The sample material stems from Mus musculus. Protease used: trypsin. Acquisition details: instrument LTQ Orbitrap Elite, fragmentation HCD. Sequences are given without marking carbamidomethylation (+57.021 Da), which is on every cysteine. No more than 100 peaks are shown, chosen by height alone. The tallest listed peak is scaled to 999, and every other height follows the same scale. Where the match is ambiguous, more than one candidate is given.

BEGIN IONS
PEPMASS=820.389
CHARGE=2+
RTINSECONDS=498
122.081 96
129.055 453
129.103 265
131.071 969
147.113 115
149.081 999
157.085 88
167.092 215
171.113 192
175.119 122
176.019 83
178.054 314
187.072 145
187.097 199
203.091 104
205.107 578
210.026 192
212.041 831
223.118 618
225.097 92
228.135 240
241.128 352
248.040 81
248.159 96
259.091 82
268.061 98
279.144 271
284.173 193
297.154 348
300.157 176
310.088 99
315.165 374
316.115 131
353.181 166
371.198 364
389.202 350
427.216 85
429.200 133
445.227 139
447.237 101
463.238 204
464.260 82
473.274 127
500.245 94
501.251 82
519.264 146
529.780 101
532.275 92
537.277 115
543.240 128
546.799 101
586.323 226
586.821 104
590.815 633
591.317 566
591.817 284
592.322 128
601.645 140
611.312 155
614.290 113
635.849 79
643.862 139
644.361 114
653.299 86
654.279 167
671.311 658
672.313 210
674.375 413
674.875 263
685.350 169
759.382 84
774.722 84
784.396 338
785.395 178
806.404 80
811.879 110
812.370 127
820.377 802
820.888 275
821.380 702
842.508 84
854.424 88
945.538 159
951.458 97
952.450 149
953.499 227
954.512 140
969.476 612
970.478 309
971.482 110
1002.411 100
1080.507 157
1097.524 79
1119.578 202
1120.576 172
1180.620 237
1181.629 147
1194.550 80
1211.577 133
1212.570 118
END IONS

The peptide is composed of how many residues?
15 residues long.

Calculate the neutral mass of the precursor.
From (m/z − 1.00728) × 2 we get 1638.763 Da.

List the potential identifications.
LGEENQGQLGNESHK [secure]

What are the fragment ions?
147.113 -> y1, 284.173 -> y2, 371.198 -> y3, 500.245 -> y4, 614.290 -> y5, 784.396 -> y7, 1097.524 -> y10, 1211.577 -> y11, 171.113 -> b2, 300.157 -> b3, 429.200 -> b4, 543.240 -> b5, 671.311 -> b6, 969.476 -> b9, 129.103 -> y1-H2O, 1080.507 -> y10-NH3, 1194.550 -> y11-NH3, 653.299 -> b6-H2O, 654.279 -> b6-NH3, 951.458 -> b9-H2O, 952.450 -> b9-NH3, 811.879 -> prec-NH3^2+, 316.115 -> int. GEE, 672.313 -> b6 iso1, 785.395 -> y7 iso1, 970.478 -> b9 iso1, 971.482 -> b9 iso2, 1212.570 -> y11 iso1

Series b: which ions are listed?
b2, b3, b4, b5, b6 and b9.

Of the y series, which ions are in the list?
y1, y2, y3, y4, y5, y7, y10 and y11.

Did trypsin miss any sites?
None present.

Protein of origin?
RIKEN cDNA 4930407I10 gene (4930407I10Rik, D3Z5T8), residues 679 to 693.